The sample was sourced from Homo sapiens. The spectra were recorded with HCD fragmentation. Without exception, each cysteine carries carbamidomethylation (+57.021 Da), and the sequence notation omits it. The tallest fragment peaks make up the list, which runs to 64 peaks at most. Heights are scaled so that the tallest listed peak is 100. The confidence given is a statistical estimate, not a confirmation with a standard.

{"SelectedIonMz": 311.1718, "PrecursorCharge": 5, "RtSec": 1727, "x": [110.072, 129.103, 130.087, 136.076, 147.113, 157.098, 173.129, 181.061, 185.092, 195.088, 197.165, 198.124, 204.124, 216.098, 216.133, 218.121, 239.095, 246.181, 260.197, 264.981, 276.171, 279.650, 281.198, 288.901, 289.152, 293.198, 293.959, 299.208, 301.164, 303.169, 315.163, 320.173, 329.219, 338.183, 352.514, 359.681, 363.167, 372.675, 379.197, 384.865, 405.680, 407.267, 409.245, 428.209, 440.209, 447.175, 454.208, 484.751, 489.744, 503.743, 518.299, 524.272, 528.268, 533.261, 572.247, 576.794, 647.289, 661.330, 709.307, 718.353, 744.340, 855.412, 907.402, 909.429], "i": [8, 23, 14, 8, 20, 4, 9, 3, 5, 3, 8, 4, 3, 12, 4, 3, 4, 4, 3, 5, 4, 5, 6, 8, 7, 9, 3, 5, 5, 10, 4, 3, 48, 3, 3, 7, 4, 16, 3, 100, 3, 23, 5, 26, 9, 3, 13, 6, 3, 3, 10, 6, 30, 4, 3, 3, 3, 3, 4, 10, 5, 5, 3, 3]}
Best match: KSLAPSIHGHDYVK
ID confidence: 99%
Mods: none
Formula: C70H110N20O20
Monoisotopic mass: 1550.8205 Da
Explained peaks: y10 3+ = 384.865; b3 = 329.219; y9 2+ = 528.268; y7 2+ = 428.209; y1-H2O = 129.103; y1 = 147.113; y1-NH3 = 130.087; y6 = 718.353; Imm-H = 110.072; Imm-Y = 136.076; y6 2+ = 359.681; y4 = 524.272; y8 2+ = 484.751; y7 = 855.412; y3 = 409.245; internal PS = 185.092; y2 = 246.181; b2-H2O = 198.124; b2 = 216.133; internal PS-CO = 157.098; internal SIH = 338.183; internal HGHD = 447.175; y10 2+ = 576.794; y5 = 661.330; y9 3+ = 352.514; internal HG = 195.088; internal SIH-H2O = 320.173